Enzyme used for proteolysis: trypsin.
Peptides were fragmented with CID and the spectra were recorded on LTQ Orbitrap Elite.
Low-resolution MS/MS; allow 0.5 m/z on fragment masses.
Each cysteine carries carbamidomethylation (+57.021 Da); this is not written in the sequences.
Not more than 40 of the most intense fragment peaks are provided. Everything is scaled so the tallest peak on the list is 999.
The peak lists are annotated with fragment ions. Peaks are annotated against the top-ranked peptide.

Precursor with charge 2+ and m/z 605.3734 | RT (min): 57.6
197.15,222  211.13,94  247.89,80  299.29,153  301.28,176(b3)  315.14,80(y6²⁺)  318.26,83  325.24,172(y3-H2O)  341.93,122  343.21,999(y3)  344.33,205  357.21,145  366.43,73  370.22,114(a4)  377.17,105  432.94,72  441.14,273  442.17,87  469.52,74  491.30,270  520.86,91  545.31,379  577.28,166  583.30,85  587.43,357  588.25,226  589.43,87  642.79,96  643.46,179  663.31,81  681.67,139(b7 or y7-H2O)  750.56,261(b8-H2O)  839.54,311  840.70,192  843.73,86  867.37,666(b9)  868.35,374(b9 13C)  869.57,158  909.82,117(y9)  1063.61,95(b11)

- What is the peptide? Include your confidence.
  SGRPLAVSVPVK [99%]